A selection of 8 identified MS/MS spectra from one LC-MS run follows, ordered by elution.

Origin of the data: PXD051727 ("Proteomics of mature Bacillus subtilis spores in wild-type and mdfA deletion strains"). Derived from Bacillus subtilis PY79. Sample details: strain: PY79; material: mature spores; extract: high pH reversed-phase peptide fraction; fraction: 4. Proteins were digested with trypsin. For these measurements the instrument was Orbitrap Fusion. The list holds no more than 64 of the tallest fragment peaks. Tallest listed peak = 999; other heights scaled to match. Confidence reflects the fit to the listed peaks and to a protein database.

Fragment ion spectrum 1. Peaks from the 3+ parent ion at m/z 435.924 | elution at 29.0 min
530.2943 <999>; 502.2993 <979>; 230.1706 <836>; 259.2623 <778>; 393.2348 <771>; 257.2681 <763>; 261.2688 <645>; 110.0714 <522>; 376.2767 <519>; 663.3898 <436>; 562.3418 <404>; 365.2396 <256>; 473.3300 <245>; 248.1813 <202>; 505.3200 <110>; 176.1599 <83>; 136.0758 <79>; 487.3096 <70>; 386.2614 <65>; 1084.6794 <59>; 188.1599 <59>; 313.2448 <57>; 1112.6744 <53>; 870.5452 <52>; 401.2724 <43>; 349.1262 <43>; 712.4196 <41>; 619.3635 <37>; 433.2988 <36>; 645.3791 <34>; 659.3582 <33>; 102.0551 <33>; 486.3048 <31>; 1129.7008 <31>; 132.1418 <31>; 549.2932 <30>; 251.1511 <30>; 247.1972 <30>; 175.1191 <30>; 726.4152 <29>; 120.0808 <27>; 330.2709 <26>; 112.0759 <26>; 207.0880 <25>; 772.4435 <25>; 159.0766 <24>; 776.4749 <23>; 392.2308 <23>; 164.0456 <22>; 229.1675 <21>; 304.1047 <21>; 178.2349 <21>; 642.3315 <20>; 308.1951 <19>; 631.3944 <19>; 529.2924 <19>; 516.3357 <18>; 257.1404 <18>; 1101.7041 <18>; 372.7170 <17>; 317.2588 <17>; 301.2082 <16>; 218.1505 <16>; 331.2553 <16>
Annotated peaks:
530.2943	b2
502.2993	a2
230.1706	intact tag
393.2348	b1
110.0714	imm H
376.2767	y1
663.3898	y4
562.3418	y3
365.2396	a1
505.3200	y2
136.0758	imm Y
487.3096	y2-H2O
645.3791	y4-H2O
102.0551	imm E
251.1511	internal-HI
726.4152	b4-H2O
159.0766	internal-TG
776.4749	y5
372.7170	b4++
Candidate: (tmt)-YHITGEK(tmt)
Confidence: 0.99
Modified residues: a TMT 6/10/11-plex tag on the N-terminus and a TMT 6/10/11-plex tag on K7 | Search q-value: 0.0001 | From protein: RNA-binding protein KhpB (khpB, Q01620)

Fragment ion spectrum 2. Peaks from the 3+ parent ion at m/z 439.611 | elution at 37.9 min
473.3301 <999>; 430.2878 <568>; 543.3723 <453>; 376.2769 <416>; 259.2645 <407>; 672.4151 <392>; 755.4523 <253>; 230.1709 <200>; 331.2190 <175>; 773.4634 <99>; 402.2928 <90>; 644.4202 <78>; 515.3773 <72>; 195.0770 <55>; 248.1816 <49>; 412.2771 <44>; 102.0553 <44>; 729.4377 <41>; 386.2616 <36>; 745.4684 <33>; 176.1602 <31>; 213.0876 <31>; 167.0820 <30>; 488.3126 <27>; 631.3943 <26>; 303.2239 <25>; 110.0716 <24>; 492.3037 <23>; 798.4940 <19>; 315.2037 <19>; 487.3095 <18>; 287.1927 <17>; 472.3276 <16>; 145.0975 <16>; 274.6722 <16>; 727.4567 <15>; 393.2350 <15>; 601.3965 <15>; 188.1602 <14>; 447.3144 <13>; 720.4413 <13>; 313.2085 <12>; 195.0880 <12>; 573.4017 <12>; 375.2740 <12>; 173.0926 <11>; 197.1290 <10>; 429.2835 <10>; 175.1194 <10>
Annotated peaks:
473.3301	y2
430.2878	b2
543.3723	b3
376.2769	y1
672.4151	b4
755.4523	b5-H2O
230.1709	intact tag
331.2190	b1
773.4634	b5
402.2928	a2
644.4202	a4
515.3773	a3
412.2771	b2-H2O
102.0553	imm E
745.4684	a5
303.2239	a1
145.0975	internal-TA-CO
173.0926	internal-TA
Candidate: (tmt)-TVIETAPK(tmt)
Confidence: 0.99
Modified residues: a TMT 6/10/11-plex tag on the N-terminus and a TMT 6/10/11-plex tag on K8 | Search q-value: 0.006

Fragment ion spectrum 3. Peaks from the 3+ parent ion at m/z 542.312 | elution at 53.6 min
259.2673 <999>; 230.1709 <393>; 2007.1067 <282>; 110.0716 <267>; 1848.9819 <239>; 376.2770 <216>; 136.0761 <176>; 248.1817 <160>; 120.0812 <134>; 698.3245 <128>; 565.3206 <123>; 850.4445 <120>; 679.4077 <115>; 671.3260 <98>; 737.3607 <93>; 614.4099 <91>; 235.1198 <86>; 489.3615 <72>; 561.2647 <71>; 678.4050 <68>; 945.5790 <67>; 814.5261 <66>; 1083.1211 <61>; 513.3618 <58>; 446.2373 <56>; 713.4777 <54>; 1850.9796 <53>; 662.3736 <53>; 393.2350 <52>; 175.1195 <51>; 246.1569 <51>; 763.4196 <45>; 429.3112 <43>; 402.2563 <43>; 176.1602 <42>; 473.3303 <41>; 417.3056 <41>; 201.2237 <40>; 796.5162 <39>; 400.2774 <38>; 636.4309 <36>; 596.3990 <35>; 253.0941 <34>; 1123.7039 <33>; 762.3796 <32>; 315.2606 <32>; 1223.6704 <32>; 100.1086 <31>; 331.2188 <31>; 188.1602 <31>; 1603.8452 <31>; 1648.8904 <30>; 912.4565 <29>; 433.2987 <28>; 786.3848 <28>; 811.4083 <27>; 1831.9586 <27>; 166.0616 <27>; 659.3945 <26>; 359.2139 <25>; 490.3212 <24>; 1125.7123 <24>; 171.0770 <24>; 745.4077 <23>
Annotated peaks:
230.1709	intact tag
110.0716	imm H
698.3245	y6
614.4099	b4
561.2647	y5
814.5261	b6
513.3618	b3
446.2373	y4
713.4777	b5
175.1195	y1
246.1569	y2
796.5162	b6-H2O
400.2774	b2
596.3990	b4-H2O
315.2606	a1
912.4565	y8
811.4083	y7
Candidate: (tmt)-IGITVTIHDAEAR
Confidence: 0.99
Modified residues: a TMT 6/10/11-plex tag on the N-terminus | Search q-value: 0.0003 | From protein: Uncharacterized protein YceE (yceE, O34384)

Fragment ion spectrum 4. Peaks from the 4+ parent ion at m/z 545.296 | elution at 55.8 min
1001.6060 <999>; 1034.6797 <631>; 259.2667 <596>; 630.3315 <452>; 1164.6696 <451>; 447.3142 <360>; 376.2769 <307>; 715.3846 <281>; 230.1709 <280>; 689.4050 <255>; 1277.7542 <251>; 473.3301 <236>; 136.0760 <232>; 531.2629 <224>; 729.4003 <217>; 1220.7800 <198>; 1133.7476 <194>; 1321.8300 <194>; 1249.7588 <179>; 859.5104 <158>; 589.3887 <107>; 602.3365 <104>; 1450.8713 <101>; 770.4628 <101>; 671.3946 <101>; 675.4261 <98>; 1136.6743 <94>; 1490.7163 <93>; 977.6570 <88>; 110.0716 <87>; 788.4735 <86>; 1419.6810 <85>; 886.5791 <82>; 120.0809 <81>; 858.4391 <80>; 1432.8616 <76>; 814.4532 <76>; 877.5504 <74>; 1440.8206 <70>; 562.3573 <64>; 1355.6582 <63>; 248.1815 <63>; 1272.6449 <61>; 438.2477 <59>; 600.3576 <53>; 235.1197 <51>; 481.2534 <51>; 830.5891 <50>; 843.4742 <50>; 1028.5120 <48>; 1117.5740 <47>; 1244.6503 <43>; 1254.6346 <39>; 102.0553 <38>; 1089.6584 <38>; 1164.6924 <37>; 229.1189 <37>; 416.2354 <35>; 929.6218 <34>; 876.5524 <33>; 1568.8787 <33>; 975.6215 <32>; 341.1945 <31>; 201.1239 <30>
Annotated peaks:
447.3142	y2
376.2769	y1
715.3846	b5
230.1709	intact tag
589.3887	y4
1490.7163	b12
110.0716	imm H
1419.6810	b11
120.0809	imm F
814.4532	b6
1272.6449	b10
600.3576	b4
1117.5740	b9-H2O
1244.6503	a10
1254.6346	b10-H2O
Candidate: (tmt)-IAADDVFSSHM(ox)AVAAAK(tmt)
Confidence: 0.99
Modified residues: a TMT 6/10/11-plex tag on the N-terminus, oxidation on M11 and a TMT 6/10/11-plex tag on K17 | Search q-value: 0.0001 | From protein: Beta-ketoacyl-[acyl-carrier-protein] synthase III 1 (fabHA, O34746)
Another precursor seems to contribute: (tmt)-TVSATVAVEVAK(tmt) [z=3] - y4 675.4261, b5 689.4050, b6 788.4735, b7 859.5104

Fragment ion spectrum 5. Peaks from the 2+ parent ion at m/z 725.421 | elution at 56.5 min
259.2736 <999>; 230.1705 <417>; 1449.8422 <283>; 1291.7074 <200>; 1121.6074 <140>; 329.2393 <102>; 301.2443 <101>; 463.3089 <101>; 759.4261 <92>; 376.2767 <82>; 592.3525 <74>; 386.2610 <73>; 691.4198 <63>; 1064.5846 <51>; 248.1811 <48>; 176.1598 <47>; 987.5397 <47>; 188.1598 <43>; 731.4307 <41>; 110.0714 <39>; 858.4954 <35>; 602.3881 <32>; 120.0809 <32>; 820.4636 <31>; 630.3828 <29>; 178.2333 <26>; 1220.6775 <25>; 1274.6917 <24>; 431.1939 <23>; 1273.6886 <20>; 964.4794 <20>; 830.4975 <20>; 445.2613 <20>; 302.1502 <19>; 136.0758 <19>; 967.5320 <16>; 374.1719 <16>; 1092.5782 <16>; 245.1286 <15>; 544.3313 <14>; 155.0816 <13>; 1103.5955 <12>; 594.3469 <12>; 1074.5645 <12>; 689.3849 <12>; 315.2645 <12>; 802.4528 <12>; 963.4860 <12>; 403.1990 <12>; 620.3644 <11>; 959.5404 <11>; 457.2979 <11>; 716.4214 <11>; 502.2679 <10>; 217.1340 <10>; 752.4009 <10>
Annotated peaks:
230.1705	intact tag
1449.8422	precursor
1121.6074	y8
329.2393	b1
301.2443	a1
463.3089	y2
759.4261	b5
376.2767	y1
592.3525	y3
386.2610	b2
691.4198	y4
1064.5846	y7
987.5397	b7
731.4307	a5
858.4954	b6
602.3881	a4
120.0809	imm F
820.4636	y5
630.3828	b4
431.1939	internal-GPFE
830.4975	a6
302.1502	internal-GPF
967.5320	y6
374.1719	internal-PFE
1103.5955	y8-H2O
1074.5645	b8
802.4528	y5-H2O
959.5404	a7
716.4214	precursor-H2O++
Candidate: (tmt)-VGPFEVESK(tmt)
Confidence: 0.99
Modified residues: a TMT 6/10/11-plex tag on the N-terminus and a TMT 6/10/11-plex tag on K9 | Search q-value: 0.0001 | From protein: Acetyl-coenzyme A synthetase (acsA, P39062)

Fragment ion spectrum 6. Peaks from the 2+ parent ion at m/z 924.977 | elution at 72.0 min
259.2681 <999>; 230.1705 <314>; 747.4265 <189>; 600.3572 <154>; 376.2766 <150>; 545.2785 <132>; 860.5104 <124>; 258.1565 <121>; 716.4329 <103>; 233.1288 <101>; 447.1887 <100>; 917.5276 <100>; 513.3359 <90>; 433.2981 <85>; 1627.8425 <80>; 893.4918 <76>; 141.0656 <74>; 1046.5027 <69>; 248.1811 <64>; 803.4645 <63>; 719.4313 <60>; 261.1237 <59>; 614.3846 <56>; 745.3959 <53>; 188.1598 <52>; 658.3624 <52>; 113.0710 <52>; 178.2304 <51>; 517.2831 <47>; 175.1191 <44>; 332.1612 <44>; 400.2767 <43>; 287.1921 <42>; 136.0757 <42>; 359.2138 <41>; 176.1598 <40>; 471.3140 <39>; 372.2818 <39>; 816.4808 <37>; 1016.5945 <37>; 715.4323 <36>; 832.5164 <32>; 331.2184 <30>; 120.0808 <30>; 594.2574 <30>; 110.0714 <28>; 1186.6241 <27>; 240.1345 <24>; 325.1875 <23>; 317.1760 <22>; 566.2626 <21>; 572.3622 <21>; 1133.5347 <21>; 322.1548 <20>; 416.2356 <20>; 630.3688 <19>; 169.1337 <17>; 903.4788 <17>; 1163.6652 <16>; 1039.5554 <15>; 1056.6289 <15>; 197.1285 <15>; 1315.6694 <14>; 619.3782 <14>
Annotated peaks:
230.1705	intact tag
376.2766	y1
545.2785	b3
716.4329	y4
433.2981	y2
1046.5027	b7
803.4645	y5
745.3959	b5
658.3624	b4
517.2831	a3
359.2138	b1
331.2184	a1
1133.5347	b8
416.2356	b2
630.3688	a4
619.3782	y3
Candidate: (tmt)-EGEISWDSPWGK(tmt)
Confidence: 0.99
Modified residues: a TMT 6/10/11-plex tag on the N-terminus and a TMT 6/10/11-plex tag on K12 | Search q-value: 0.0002 | From protein: Cysteine--tRNA ligase (cysS, Q06752)
Another precursor seems to contribute: (tmt)-GLAEFIPVQSAADM(ox)R [z=2] - y1 175.1191, y2 322.1548, b2 400.2767, b3 471.3140, b4 600.3572, b5 747.4265, b6 860.5104, b8 1056.6289

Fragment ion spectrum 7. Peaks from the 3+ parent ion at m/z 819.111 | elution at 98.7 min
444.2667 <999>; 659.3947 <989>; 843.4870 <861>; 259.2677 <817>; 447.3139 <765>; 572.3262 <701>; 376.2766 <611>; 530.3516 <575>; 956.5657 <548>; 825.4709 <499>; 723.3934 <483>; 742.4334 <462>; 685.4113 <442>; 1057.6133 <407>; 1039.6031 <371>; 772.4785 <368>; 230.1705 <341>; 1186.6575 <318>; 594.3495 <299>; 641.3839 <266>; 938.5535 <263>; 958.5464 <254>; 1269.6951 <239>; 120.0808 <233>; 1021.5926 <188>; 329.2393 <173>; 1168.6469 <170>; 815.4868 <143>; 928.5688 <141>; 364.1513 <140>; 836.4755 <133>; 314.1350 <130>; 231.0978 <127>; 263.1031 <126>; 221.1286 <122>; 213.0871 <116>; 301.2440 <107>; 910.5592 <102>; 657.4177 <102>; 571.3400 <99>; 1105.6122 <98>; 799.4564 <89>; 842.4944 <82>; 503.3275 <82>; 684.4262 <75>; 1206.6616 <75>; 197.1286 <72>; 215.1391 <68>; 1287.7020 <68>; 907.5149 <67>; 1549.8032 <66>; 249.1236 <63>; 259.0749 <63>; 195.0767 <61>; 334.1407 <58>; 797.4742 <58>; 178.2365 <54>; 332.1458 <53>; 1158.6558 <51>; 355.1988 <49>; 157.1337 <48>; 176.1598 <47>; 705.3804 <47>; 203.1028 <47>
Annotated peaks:
659.3947	y4-CH4SO
447.3139	y2
376.2766	y1
530.3516	y3-CH4SO
825.4709	b6-NH3
723.3934	y4
1039.6031	b8-NH3
772.4785	y5-CH4SO
230.1705	intact tag
594.3495	y3
938.5535	b7-NH3
958.5464	y7-CH4SO
1269.6951	b10-NH3
120.0808	imm F
329.2393	b1
1168.6469	b9-NH3
364.1513	internal-TFD
836.4755	y5
314.1350	internal-TET-H2O
301.2440	a1
571.3400	b3
1105.6122	y8-CH4SO
842.4944	b6
684.4262	b4
1206.6616	y9-CH4SO
907.5149	y6
334.1407	internal-FDA
332.1458	internal-TET
705.3804	y4-H2O
Candidate: (tmt)-VNQIGTLTETFDAIEM(ox)AK(tmt)
Confidence: 0.99
Modified residues: a TMT 6/10/11-plex tag on the N-terminus, oxidation on M16 and a TMT 6/10/11-plex tag on K18 | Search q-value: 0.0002 | From protein: Enolase (eno, P37869)

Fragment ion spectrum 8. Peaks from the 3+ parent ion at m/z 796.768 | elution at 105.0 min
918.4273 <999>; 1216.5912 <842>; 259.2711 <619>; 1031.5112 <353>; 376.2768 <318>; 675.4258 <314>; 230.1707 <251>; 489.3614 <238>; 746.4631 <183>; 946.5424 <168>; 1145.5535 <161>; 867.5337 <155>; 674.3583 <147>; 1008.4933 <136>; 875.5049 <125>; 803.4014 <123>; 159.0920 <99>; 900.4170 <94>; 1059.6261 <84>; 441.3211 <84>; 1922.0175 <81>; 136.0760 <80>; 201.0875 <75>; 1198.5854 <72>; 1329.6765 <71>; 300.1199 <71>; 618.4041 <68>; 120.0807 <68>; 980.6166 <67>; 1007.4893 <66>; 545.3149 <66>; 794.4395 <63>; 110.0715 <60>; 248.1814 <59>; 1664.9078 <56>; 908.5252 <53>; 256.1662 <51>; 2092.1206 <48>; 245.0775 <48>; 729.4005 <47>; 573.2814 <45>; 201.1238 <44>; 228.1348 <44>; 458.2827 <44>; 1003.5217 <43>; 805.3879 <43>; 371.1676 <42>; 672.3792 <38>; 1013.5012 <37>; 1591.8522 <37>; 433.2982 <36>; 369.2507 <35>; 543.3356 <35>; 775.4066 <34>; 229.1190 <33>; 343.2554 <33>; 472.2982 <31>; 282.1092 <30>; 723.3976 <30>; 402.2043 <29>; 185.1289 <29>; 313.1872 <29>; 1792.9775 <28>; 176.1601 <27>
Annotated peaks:
918.4273	b6
1216.5912	b9
1031.5112	b7
376.2768	y1
675.4258	y4
230.1707	intact tag
489.3614	y2
746.4631	y5
946.5424	y7
1145.5535	b8
674.3583	b4
875.5049	y6
803.4014	b5
900.4170	b6-H2O
1059.6261	y8
201.0875	internal-AE
1198.5854	b9-H2O
1329.6765	b10
618.4041	y3
545.3149	b3
245.0775	internal-ED
201.1238	internal-LS
228.1348	internal-IN
458.2827	b2
1003.5217	a7
1013.5012	b7-H2O
369.2507	internal-ALLA
775.4066	a5
229.1190	internal-DI
185.1289	internal-AL
Candidate: (tmt)-DLSEEDINALLAEAGELK(tmt)
Confidence: 0.99
Modified residues: a TMT 6/10/11-plex tag on the N-terminus and a TMT 6/10/11-plex tag on K18 | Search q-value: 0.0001 | From protein: Ornithine carbamoyltransferase (argF, P18186)